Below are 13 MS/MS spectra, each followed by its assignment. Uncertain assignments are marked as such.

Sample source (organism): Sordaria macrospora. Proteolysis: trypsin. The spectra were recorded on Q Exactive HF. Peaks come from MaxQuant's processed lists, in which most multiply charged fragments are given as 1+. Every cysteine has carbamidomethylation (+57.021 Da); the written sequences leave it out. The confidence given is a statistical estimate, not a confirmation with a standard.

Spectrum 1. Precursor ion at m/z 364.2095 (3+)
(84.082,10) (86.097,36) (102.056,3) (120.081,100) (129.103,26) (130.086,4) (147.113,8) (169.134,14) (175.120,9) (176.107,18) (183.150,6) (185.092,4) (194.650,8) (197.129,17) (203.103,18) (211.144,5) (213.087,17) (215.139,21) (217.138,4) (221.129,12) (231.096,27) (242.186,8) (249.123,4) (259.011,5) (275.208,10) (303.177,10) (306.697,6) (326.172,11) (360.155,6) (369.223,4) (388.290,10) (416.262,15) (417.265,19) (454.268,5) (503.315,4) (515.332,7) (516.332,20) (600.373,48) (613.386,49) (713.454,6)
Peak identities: [(120.081, "Imm-F"), (600.373, "y5"), (86.097, "Imm-L/I"), (231.096, "internal TE"), (129.103, "y1-H2O"), (203.103, "internal TE-CO"), (213.087, "internal PD"), (221.129, "a2"), (326.172, "internal IPD"), (388.290, "y3"), (275.208, "y2"), (84.082, "Imm-K-NH3"), (242.186, "internal LK"), (147.113, "y1"), (194.650, "y3++"), (713.454, "y6"), (360.155, "b3-H2O"), (183.150, "internal IP-CO"), (454.268, "internal PDLK"), (211.144, "internal IP"), (503.315, "y4"), (185.092, "internal PD-CO"), (249.123, "b2"), (130.086, "y1-NH3"), (102.056, "Imm-E")]
Putative peptide: FTEIPDLKK
Assignment confidence: very strong
Modified residues: none | Calculated monoisotopic mass: 1089.6070 Da | Mass error: -0.3 ppm | Intensity explained: 65% | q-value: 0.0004

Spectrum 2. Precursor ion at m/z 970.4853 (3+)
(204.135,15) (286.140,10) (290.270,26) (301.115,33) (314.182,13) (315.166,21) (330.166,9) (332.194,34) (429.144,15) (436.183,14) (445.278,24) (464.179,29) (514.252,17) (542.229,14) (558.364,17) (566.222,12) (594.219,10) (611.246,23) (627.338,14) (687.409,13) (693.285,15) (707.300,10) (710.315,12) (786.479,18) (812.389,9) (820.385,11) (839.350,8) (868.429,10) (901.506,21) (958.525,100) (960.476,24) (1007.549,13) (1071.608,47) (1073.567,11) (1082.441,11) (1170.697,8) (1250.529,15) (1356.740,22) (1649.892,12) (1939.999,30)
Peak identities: [(958.525, "y9"), (1071.608, "y10"), (332.194, "y3"), (301.115, "b3"), (464.179, "b4"), (445.278, "y4"), (611.246, "b5"), (1356.740, "y13"), (901.506, "y8"), (315.166, "y3-NH3"), (786.479, "y7"), (558.364, "y5"), (1250.529, "b12-H2O"), (693.285, "b6-NH3"), (204.135, "y2"), (436.183, "a4"), (314.182, "y3-H2O"), (687.409, "y6"), (1007.549, "y20++"), (710.315, "b6"), (1082.441, "b10"), (594.219, "b5-NH3"), (286.140, "internal VEG"), (330.166, "internal TID"), (839.350, "b7")]
Putative peptide: DANYFVEGDASVATIDAVLGDVELIQGK
Assignment confidence: very strong
Modified residues: none | Calculated monoisotopic mass: 2908.4342 Da | Mass error: -0.0 ppm | Intensity explained: 71% | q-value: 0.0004 | Source protein: J domain-containing protein (SMACR_01211, A0A8S8ZQ27) | Species: Sordaria macrospora

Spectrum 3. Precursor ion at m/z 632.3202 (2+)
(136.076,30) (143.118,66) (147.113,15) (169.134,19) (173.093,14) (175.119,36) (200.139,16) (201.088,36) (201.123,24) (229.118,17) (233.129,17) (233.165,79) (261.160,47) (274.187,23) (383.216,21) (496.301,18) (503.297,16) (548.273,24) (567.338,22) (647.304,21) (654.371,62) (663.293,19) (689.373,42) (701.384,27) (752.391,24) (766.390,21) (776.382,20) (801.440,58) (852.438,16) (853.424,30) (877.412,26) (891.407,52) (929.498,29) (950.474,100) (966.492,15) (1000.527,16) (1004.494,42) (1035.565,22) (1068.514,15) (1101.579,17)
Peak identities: [(950.474, "y8"), (175.119, "y1"), (201.088, "b2"), (853.424, "y7"), (766.390, "y6"), (173.093, "a2")]
Putative peptide: AELPSFAEFPR
Assignment confidence: very strong
Modified residues: none | Calculated monoisotopic mass: 1262.6295 Da | Mass error: -2.9 ppm | Intensity explained: 20% | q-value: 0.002 | Source protein: WW domain-containing protein (SMACR_12886, A0A8S8ZYV8) | Species: Sordaria macrospora

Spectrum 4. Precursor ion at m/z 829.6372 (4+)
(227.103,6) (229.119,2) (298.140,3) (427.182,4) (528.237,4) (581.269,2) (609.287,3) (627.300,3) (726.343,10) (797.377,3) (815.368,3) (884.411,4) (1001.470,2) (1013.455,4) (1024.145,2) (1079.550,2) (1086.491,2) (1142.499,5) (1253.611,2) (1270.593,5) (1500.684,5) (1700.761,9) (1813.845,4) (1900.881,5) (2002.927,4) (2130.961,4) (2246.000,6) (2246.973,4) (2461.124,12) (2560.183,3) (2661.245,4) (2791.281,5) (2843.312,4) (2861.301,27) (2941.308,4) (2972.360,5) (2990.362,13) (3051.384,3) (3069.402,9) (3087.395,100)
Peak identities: [(3087.395, "y28"), (2861.301, "y26"), (2990.362, "y27"), (2461.124, "y22"), (726.343, "y6"), (1700.761, "y15"), (3069.402, "y28-H2O"), (2246.000, "y20"), (227.103, "internal PE"), (1900.881, "y17"), (1142.499, "y10"), (1270.593, "y11"), (2972.360, "y27-H2O"), (1500.684, "y13"), (2661.245, "y24"), (1013.455, "y9"), (528.237, "y4"), (884.411, "y8"), (1813.845, "y16"), (2843.312, "y26-H2O"), (427.182, "internal PEAE"), (2130.961, "y19"), (298.140, "internal PEA"), (2560.183, "y23"), (815.368, "y14++"), (627.300, "internal PEAETV"), (797.377, "y7"), (229.119, "b2"), (1001.470, "y18++")]
Putative peptide: DLPEAETVSKDETSLAETEKEESAPTHEDK
Assignment confidence: very strong
Modified residues: none | Calculated monoisotopic mass: 3314.5161 Da | Mass error: +1.1 ppm | Intensity explained: 89% | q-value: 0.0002 | Source protein: AMP-activated protein kinase glycogen-binding domain-containing protein (SMACR_07073, A0A8S8ZLW7) | Species: Sordaria macrospora

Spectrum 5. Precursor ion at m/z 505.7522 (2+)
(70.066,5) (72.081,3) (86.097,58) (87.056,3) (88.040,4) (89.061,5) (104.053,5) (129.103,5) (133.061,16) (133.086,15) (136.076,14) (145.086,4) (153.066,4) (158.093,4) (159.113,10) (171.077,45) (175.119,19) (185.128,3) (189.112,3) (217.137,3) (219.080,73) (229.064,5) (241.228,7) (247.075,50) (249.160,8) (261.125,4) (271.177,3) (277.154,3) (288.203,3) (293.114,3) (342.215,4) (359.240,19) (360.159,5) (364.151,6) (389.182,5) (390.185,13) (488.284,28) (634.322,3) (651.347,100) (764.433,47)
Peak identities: [(651.347, "y5"), (219.080, "a2"), (86.097, "Imm-L/I"), (247.075, "b2"), (764.433, "y6"), (488.284, "y4"), (359.240, "y3"), (175.119, "y1"), (136.076, "Imm-Y"), (249.160, "internal IY-CO"), (364.151, "internal YEA"), (104.053, "Imm-M"), (229.064, "b2-H2O"), (360.159, "b3"), (342.215, "y3-NH3"), (158.093, "y1-NH3"), (88.040, "a1"), (293.114, "internal YE"), (277.154, "internal IY"), (271.177, "y2-NH3"), (185.128, "internal AL"), (634.322, "y5-NH3"), (288.203, "y2")]
Putative peptide: DMIYEALR
Assignment confidence: very strong
Modified residues: none | Calculated monoisotopic mass: 1009.4903 Da | Mass error: -0.4 ppm | Intensity explained: 76% | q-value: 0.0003 | Source protein: glucokinase (SMACR_01265, A0A8S8ZXR2) | Species: Sordaria macrospora

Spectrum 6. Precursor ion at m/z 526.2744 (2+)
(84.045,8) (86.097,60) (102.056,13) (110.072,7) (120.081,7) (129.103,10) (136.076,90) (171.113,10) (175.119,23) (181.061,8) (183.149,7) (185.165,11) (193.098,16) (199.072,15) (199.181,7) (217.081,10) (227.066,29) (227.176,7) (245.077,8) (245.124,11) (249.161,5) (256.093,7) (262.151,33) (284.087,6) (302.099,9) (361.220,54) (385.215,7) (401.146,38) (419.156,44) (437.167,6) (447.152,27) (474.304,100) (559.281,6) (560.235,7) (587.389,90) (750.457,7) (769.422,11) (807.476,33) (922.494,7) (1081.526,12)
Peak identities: [(474.304, "y4"), (587.389, "y5"), (136.076, "Imm-Y"), (86.097, "Imm-L/I"), (361.220, "y3"), (262.151, "y2"), (807.476, "y7"), (227.066, "b2-H2O"), (447.152, "b4-H2O"), (175.119, "y1"), (102.056, "a1"), (245.124, "y2-NH3"), (217.081, "a2"), (302.099, "b3"), (84.045, "Imm-E-H2O"), (245.077, "b2"), (199.181, "internal LL-CO"), (560.235, "b5-H2O"), (922.494, "y8"), (227.176, "internal LL"), (750.457, "y6"), (284.087, "b3-H2O")]
Putative peptide: EDGYLLVSR
Assignment confidence: very strong
Modified residues: none | Calculated monoisotopic mass: 1050.5346 Da | Mass error: -0.3 ppm | Intensity explained: 74% | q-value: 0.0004 | Source protein: Pyrroloquinoline quinone-dependent pyranose dehydrogenase beta-propeller domain-containing protein (SMACR_09305, A0A8S8ZWW0) | Species: Sordaria macrospora

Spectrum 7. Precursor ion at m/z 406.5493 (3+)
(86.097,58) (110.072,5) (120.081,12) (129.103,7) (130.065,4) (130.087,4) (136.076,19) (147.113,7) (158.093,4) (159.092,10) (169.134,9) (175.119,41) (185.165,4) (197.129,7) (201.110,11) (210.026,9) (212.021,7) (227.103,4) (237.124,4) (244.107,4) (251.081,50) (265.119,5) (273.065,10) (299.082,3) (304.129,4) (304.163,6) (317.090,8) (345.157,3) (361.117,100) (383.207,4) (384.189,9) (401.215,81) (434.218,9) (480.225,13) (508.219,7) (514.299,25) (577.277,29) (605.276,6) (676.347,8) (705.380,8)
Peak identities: [(401.215, "y3"), (86.097, "Imm-L/I"), (175.119, "y1"), (577.277, "a5"), (514.299, "y4"), (136.076, "Imm-Y"), (480.225, "a4"), (201.110, "y3++"), (159.092, "Imm-W"), (169.134, "internal PV-CO"), (384.189, "y3-NH3"), (508.219, "b4"), (197.129, "internal PV"), (304.163, "y2"), (605.276, "b5"), (265.119, "b2"), (237.124, "a2"), (383.207, "y3-H2O"), (304.129, "b3-H2O"), (227.103, "internal PE"), (244.107, "internal GW"), (158.093, "y1-NH3"), (345.157, "internal TGW")]
Putative peptide: YTGWPVIPER
Assignment confidence: very strong
Modified residues: none | Calculated monoisotopic mass: 1216.6241 Da | Mass error: +1.7 ppm | Intensity explained: 59% | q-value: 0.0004 | Source protein: BTB domain-containing protein (SMACR_07310, A0A8S8ZHR1) | Species: Sordaria macrospora

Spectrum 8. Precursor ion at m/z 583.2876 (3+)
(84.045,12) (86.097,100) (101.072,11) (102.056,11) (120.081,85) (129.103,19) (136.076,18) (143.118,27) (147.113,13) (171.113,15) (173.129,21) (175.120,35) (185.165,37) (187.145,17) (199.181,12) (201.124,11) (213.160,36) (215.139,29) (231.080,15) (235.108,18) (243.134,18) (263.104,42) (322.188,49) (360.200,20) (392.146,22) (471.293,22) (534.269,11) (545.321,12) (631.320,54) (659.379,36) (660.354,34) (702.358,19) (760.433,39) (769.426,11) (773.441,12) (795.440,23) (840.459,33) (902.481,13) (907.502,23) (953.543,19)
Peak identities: [(86.097, "Imm-L/I"), (120.081, "Imm-F"), (631.320, "y5"), (322.188, "y2"), (175.120, "y1"), (215.139, "a2"), (702.358, "y6"), (243.134, "b2"), (902.481, "y8"), (84.045, "Imm-E-H2O"), (102.056, "Imm-E"), (534.269, "y4")]
Putative peptide: LESAGAESTTVAPPDFR
Assignment confidence: strong
Modified residues: none | Calculated monoisotopic mass: 1746.8424 Da | Mass error: -0.8 ppm | Intensity explained: 41% | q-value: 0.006 | Source protein: 5'-nucleotidase (SMACR_07294, A0A8S8ZNS7) | Species: Sordaria macrospora

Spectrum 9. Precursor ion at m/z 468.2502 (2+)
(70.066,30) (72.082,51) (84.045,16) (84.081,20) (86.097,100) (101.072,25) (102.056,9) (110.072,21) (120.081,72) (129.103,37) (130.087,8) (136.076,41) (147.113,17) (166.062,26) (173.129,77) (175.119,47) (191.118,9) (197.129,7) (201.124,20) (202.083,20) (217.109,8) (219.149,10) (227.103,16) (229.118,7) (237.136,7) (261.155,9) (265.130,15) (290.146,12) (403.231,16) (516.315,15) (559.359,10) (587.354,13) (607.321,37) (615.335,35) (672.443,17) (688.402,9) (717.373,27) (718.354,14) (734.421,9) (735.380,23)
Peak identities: [(86.097, "Imm-L/I"), (120.081, "Imm-F"), (175.119, "y1"), (202.083, "b2"), (403.231, "y3"), (516.315, "y4"), (587.354, "y5"), (290.146, "y2"), (734.421, "y6")]
Putative peptide: SNFALLDR
Assignment confidence: very strong
Modified residues: none | Calculated monoisotopic mass: 934.4872 Da | Mass error: -1.5 ppm | Intensity explained: 32% | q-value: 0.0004 | Source protein: PCI domain-containing protein (SMACR_03664, A0A8S9A1V5) | Species: Sordaria macrospora

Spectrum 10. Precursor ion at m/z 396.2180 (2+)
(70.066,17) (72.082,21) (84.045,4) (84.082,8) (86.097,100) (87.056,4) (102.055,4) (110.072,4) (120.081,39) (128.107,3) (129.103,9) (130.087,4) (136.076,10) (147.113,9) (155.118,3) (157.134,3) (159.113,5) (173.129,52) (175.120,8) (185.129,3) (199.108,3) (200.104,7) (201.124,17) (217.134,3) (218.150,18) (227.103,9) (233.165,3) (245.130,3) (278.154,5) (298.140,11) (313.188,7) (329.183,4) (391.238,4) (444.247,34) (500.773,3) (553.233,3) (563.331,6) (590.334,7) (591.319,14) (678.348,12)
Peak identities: [(86.097, "Imm-L/I"), (173.129, "a2"), (120.081, "Imm-F"), (444.247, "y4"), (218.150, "y2"), (70.066, "Imm-P"), (201.124, "b2"), (591.319, "y5"), (678.348, "y6"), (298.140, "internal PEA"), (129.103, "y1-H2O"), (147.113, "y1"), (227.103, "internal PE"), (84.082, "Imm-K-NH3"), (130.087, "y1-NH3"), (84.045, "Imm-E-H2O"), (102.055, "Imm-E"), (329.183, "y3-H2O"), (245.130, "internal FP"), (217.134, "internal FP-CO"), (199.108, "internal PE-CO")]
Putative peptide: LSFPEAK
Assignment confidence: very strong
Modified residues: none | Calculated monoisotopic mass: 790.4225 Da | Mass error: -1.3 ppm | Intensity explained: 78% | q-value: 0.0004 | Source protein: Lactoylglutathione lyase (SMACR_03451, A0A8S8ZWS3) | Species: Sordaria macrospora

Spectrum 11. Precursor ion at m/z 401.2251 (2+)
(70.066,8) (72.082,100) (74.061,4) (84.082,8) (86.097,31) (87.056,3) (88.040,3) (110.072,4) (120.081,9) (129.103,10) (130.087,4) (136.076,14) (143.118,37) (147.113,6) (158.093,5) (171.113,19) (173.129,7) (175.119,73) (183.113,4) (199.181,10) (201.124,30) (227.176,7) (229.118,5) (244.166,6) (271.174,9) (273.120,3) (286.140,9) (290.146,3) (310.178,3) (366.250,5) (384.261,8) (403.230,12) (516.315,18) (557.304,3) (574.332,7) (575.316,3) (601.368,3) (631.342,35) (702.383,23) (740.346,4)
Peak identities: [(72.082, "Imm-V"), (175.119, "y1"), (143.118, "a2"), (631.342, "y5"), (86.097, "Imm-L/I"), (201.124, "internal DI-CO"), (702.383, "y6"), (171.113, "b2"), (516.315, "y4"), (403.230, "y3"), (199.181, "internal II-CO"), (286.140, "b3"), (227.176, "internal II"), (229.118, "internal DI"), (158.093, "y1-NH3"), (273.120, "y2-NH3"), (290.146, "y2"), (88.040, "Imm-D")]
Putative peptide: VADIIDR
Assignment confidence: very strong
Modified residues: none | Calculated monoisotopic mass: 800.4392 Da | Mass error: -4.4 ppm | Intensity explained: 76% | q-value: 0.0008 | Source protein: Serine hydroxymethyltransferase (SMACR_07643, A0A8S8ZYD5) | Species: Sordaria macrospora

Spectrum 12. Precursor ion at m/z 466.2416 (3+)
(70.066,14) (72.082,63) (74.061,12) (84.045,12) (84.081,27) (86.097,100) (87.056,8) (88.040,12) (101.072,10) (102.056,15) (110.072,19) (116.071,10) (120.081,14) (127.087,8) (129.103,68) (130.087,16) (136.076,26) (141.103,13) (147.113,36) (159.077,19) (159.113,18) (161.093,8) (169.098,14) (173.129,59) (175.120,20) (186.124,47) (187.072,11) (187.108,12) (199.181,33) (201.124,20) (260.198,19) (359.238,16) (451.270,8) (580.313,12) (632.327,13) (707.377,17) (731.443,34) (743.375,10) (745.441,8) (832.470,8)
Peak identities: [(86.097, "Imm-L/I"), (129.103, "y1-H2O"), (72.082, "Imm-V"), (186.124, "a2"), (147.113, "y1"), (84.081, "Imm-K-NH3"), (110.072, "Imm-H"), (260.198, "y2"), (130.087, "y1-NH3"), (102.056, "Imm-E"), (84.045, "Imm-E-H2O"), (88.040, "Imm-D"), (74.061, "y1++"), (87.056, "a1")]
Putative peptide: NVETGDAHLAELK
Assignment confidence: weak

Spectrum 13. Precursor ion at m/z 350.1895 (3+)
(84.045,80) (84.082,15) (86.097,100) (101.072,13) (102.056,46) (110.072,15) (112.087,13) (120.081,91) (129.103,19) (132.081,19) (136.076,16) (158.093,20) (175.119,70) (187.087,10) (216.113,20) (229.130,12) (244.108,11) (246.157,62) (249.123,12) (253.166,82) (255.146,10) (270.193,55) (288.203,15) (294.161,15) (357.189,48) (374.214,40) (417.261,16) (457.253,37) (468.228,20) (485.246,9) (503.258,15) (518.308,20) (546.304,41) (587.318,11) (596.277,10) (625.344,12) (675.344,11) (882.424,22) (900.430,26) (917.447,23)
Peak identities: [(86.097, "Imm-L/I"), (120.081, "Imm-F"), (253.166, "b2-NH3"), (84.045, "Imm-E-H2O"), (175.119, "y1"), (246.157, "y2"), (270.193, "b2"), (357.189, "y3-NH3"), (102.056, "Imm-E"), (546.304, "b4"), (374.214, "y3"), (158.093, "y1-NH3"), (518.308, "a4"), (417.261, "b3"), (503.258, "y4"), (101.072, "Imm-Q"), (112.087, "Imm-R-NH3"), (229.130, "y2-NH3"), (675.344, "b5"), (485.246, "y4-H2O")]
Putative peptide: LRFEEQAR
Assignment confidence: very strong
Modified residues: none | Calculated monoisotopic mass: 1047.5461 Da | Mass error: +0.5 ppm | Intensity explained: 72% | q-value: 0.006 | Source protein: lysine--tRNA ligase (SMACR_01083, A0A8S8ZWU0) | Species: Sordaria macrospora